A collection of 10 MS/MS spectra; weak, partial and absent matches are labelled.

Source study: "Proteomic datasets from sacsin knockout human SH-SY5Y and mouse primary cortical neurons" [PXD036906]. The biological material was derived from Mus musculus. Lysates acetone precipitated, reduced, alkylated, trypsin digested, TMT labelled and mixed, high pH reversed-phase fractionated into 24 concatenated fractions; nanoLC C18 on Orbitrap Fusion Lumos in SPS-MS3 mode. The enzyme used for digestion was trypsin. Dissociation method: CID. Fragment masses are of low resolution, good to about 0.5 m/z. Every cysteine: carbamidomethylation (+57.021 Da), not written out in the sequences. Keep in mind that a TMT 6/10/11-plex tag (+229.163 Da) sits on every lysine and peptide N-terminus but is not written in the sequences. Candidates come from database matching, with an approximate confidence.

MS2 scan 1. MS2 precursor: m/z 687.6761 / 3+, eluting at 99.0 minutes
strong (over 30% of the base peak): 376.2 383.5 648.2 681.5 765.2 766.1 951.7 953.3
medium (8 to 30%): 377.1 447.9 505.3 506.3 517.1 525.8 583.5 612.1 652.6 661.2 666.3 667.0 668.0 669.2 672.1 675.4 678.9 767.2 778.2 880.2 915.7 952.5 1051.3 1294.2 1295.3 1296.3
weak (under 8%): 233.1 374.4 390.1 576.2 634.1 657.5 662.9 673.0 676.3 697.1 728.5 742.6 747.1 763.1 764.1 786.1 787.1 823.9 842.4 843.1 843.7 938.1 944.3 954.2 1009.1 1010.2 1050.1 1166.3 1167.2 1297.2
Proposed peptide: MWSESSLDEPYEK selected as M+2 0.99
Modified residues: only the fixed ones; Matched intensity: 39%; Residues whose order the peaks leave open: M1-S3, S5-L7, P10-Y11
Ion assignments: y1 376.2 | y4 765.2 | y4(2+) 383.5 | y5(2+) 447.9 | y6 1009.1 | b3 634.1 | b4 763.1 | b7(2+) 525.8 | b8(2+) 583.5 | b9 1294.2 | b9(2+) 648.2 | b11(2+) 778.2 | b12(2+) 842.4 | y4-H2O 747.1 | y6(2+) or y2 505.3 | y1 13C 377.1

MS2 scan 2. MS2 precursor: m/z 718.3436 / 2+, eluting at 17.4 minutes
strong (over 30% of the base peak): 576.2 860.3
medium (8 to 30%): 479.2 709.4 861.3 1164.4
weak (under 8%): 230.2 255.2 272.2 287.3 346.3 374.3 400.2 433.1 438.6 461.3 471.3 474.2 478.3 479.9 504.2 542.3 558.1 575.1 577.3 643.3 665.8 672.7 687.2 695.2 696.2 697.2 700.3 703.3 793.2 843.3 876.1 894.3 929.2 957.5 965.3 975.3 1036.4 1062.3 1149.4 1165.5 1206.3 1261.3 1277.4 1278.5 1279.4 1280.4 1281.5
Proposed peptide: GSSN(+0.98)GCTAAQPR 0.99
Modified residues: deamidation on N4; Matched intensity: 79%; Residues whose order the peaks leave open: G5-T7, P11-R12
Ion assignments: y2 272.2 | y3 400.2 | y8 860.3 | y9 975.3 | y11 1149.4 | b3 461.3 | b4 576.2 | b7 894.3 | b8 965.3 | b9 1036.4 | b10 1164.4 | y9-H2O 957.5 | y9-H2O(2+) 479.2 | prec-H2O(2+) 709.4 | b4 13C 577.3 | y8 13C 861.3 | b10 13C 1165.5

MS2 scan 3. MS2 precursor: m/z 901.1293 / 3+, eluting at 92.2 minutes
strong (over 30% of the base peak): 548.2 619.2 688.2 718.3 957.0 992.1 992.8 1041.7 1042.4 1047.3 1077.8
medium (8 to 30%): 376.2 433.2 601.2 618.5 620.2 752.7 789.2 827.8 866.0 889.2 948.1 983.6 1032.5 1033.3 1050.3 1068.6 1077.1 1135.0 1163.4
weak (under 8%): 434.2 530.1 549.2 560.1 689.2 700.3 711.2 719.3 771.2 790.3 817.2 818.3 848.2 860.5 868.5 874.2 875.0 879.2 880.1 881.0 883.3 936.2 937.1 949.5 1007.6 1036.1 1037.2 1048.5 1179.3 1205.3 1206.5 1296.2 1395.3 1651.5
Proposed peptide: TAGTQPYVGTDTTENFAVAN(+0.98)GK 0.98
Modified residues: deamidation on N20; Matched intensity: 72%; Residues whose order the peaks leave open: T1-T4, P6-V8, G9-T12, T13-E14
Ion assignments: y1 376.2 | y2 433.2 | y3 548.2 | y4 619.2 | y5 718.3 | y6 789.2 | y8 1050.3 | y14(2+) 827.8 | b4 560.1 | b5 688.2 | b8 1047.3 | b12(2+) 711.2 | b14 1651.5 | b15(2+) 883.3 | b16(2+) 957.0 | b17(2+) 992.8 | b18(2+) 1042.4 | b19(2+) 1077.8 | b20(2+) 1135.0 | b21(2+) 1163.4 | y3-H2O 530.1 | y4-H2O 601.2 | y5-H2O 700.3 | b13-H2O(2+) 752.7 | b14-H2O(2+) 817.2 | b17-H2O(2+) 983.6 | b19-H2O(2+) 1068.6 | y2 13C 434.2 | y3 13C 549.2 | y4 13C 620.2 | b5 13C 689.2 | y5 13C 719.3 | b8 13C 1048.5

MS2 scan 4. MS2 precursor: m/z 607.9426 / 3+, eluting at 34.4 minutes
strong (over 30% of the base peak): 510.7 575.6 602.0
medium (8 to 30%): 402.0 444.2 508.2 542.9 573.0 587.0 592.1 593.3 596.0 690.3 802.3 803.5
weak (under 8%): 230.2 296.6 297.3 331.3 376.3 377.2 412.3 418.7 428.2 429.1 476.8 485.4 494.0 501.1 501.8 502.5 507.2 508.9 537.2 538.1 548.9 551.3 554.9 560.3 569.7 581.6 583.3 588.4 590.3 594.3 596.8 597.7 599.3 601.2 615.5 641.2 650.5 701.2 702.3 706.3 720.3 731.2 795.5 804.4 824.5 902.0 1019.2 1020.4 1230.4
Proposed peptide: TPGTDTPSDQPCCR selected as M+1 0.99
Modified residues: only the fixed ones; Matched intensity: 15%; Residues whose order the peaks leave open: G3-D5, P7-D9, P11-R14
Ion assignments: y4 592.1 | y4(2+) 296.6 | y5 720.3 | y8 1019.2 | b1 331.3 | b2 428.2 | b5 701.2 | b6 802.3 | b6(2+) 402.0 | b9(2+) 551.3

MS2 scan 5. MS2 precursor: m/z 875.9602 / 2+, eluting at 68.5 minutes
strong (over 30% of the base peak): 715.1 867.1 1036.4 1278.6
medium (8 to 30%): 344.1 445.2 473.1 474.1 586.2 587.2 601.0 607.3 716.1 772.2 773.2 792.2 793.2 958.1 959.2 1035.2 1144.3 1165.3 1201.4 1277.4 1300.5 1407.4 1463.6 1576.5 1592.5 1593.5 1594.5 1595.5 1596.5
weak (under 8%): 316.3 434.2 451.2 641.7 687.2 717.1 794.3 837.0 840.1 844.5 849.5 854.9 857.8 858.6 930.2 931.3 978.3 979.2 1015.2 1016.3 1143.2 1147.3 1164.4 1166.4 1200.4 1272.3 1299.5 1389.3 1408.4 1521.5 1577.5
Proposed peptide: NELEGWGQGVYIR selected as M+1 0.60; else NELEGWGQ(+0.98)GVYIR 0.35
Ion assignments (top candidate): y3 451.2 | y5 607.3 | y7 792.2 | y8 978.3 | y9 1035.2 | y10 1164.4 | y11 1277.4 | b1 344.1 | b2 473.1 | b3 586.2 | b4 715.1 | b5 772.2 | b6 958.1 | b7 1015.2 | b8 1143.2 | b9 1200.4 | b10 1299.5 | y10-NH3 1147.3 | y12-NH3 1389.3 | a2 445.2 | a4 687.2 | a6 930.2 | prec-NH3(2+) 867.1 | b2 13C 474.1

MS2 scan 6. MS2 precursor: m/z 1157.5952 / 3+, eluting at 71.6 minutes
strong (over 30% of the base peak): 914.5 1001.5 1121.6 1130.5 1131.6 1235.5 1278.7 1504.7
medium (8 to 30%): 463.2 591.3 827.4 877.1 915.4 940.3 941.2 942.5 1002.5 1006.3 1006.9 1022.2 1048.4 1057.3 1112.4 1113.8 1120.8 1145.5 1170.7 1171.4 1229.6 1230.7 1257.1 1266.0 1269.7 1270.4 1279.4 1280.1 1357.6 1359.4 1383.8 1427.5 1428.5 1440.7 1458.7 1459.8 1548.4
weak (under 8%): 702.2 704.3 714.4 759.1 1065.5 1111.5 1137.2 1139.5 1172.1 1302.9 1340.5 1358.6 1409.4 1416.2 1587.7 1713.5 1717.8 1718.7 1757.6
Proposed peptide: GHTQTWPDTSSPEVMQTQVESPLLQSK selected as M+1 0.98
Modified residues: only the fixed ones; Matched intensity: 70%; Residues whose order the peaks leave open: G1-W6, P7-S10, P12-E13, P22-L23, S26-K27
Ion assignments: y2 463.2 | y3 591.3 | y4 704.3 | y6 914.5 | y7 1001.5 | y8 1130.5 | y9 1229.6 | y10 1357.6 | y11 1458.7 | y13 1717.8 | y16(2+) 1022.2 | y17(2+) 1065.5 | y21(2+) 1266.0 | b6 940.3 | b10 1340.5 | b11 1427.5 | b11(2+) 714.4 | b13(2+) 827.4 | b14(2+) 877.1 | b15(2+) 942.5 | b16(2+) 1006.9 | b18(2+) 1120.8 | b19(2+) 1170.7 | b21(2+) 1278.7 | b23(2+) 1383.8 | b25(2+) 1504.7 | b17-NH3(2+) or b17-H2O(2+) 1048.4 | b20(2+) or b9-H2O 1235.5 | y11-H2O or b24(2+) 1440.7 | y6 13C 915.4 | b6 13C 941.2 | y7 13C 1002.5 | y8 13C 1131.6 | y9 13C 1230.7 | y11 13C 1459.8 | y13 13C 1718.7

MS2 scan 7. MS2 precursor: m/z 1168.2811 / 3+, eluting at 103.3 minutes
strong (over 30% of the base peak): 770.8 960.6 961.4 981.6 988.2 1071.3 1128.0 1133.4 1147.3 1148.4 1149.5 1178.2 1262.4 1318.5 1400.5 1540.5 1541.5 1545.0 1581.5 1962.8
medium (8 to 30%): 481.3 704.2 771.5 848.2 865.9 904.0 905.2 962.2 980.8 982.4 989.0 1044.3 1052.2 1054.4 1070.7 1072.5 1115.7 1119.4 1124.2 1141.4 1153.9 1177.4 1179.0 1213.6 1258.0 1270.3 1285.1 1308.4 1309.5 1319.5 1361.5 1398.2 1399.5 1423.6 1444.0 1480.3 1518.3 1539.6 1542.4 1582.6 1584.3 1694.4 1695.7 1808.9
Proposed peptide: NHPFYVPLGAVDPGLLGYN(+0.98)VPALYSSDPAAR selected as M+2 0.75; else NHPFYVPLGAVDPGLLGYNVPALYSSDPAAR selected as M+3 0.10
Ion assignments (top candidate): y11 1147.3 | y13 1361.5 | y15 1581.5 | y19(2+) 981.6 | y22(2+) 1124.2 | y25(2+) 1258.0 | b12 1539.6 | b12(2+) 770.8 | b15(2+) 904.0 | b16(2+) 960.6 | b18(2+) 1070.7 | b19(2+) 1128.0 | b20(2+) 1177.4 | b23(2+) 1318.5 | b24(2+) 1399.5 | b10-NH3 1308.4 | y8-H2O or y16(2+) 848.2 | b19-NH3(2+) or b19-H2O(2+) 1119.4 | b23-NH3(2+) or b23-H2O(2+) 1309.5 | b28-NH3(2+) or b28-H2O(2+) 1584.3 | y11 13C 1148.4 | y15 13C 1582.6

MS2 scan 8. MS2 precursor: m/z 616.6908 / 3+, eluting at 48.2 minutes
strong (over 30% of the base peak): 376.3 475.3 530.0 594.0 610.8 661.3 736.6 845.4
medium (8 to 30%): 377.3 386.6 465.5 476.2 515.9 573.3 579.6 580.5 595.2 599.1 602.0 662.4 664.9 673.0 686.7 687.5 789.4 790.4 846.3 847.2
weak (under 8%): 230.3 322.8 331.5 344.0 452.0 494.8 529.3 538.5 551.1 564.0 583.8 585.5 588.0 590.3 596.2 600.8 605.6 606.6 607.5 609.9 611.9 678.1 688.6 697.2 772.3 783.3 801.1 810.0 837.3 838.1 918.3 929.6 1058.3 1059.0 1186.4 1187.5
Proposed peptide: RVQTSQEQWVK selected as M+1 0.99
Modified residues: only the fixed ones; Matched intensity: 53%; Residues whose order the peaks leave open: R1-Q6
Ion assignments: y1 376.3 | y2 475.3 | y3 661.3 | y4 789.4 | b6 929.6 | b6(2+) 465.5 | b7(2+) 530.0 | b8 1186.4 | b8(2+) 594.0 | b9(2+) 686.7 | b10(2+) 736.6 | y9-H2O(2+) 673.0 | y1 13C 377.3 | y2 13C 476.2 | y3 13C 662.4 | y4 13C 790.4 | b8 13C 1187.5

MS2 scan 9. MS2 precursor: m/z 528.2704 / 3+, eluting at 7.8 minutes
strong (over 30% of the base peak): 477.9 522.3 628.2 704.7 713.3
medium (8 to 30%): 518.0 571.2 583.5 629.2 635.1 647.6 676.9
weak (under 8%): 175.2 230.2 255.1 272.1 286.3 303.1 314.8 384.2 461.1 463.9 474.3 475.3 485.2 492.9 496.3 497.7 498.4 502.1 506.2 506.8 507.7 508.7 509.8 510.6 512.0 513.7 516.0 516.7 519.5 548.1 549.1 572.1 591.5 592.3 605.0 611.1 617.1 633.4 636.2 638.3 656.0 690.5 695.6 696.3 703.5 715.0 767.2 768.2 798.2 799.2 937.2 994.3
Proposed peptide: GSSSSYRGPGQNR selected as M+1 0.99
Modified residues: only the fixed ones; Matched intensity: 43%; Residues whose order the peaks leave open: G1-S3, P9-G10
Ion assignments: y5 571.2 | y6 628.2 | y9(2+) 518.0 | b3 461.1 | b4 548.1 | b5 635.1 | b6 798.2 | b7(2+) 477.9 | b8(2+) 506.2 | b10(2+) 583.5 | b11(2+) 647.6 | b12(2+) 704.7 | y6-NH3 611.1 | y7-NH3 767.2 | b5-H2O 617.1 | b4 13C 549.1 | y5 13C 572.1 | y6 13C 629.2 | b5 13C 636.2 | y7-NH3 13C 768.2 | b6 13C 799.2

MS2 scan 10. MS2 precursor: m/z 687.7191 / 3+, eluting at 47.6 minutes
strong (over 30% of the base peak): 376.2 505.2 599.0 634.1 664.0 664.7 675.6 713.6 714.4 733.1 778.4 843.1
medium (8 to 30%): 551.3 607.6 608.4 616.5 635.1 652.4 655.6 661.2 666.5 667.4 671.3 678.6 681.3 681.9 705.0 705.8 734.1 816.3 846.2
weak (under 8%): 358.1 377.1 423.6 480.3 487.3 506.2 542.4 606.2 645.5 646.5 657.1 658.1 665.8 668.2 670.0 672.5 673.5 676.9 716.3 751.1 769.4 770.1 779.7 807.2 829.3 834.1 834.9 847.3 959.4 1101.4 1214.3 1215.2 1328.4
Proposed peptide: SQVNGNNGTLIVEEK selected as M+1 0.99
Modified residues: only the fixed ones; Matched intensity: 60%; Residues whose order the peaks leave open: S1-N6, N7-T9
Ion assignments: y1 376.2 | y2 505.2 | y3 634.1 | y4 733.1 | y5 846.2 | y5(2+) 423.6 | y6 959.4 | y6(2+) 480.3 | y9(2+) 616.5 | b9 1101.4 | b9(2+) 551.3 | b10 1214.3 | b11(2+) 664.7 | b12(2+) 713.6 | b13(2+) 778.4 | b14(2+) 843.1 | y4-NH3 716.3 | b10-H2O(2+) 599.0 | b12-H2O(2+) 705.0 | b11-H2O(2+) or b11-NH3(2+) 655.6 | prec-H2O(3+) 681.3 | y1 13C 377.1 | y2 13C 506.2 | y3 13C 635.1 | y4 13C 734.1 | y5 13C 847.3 | b10 13C 1215.2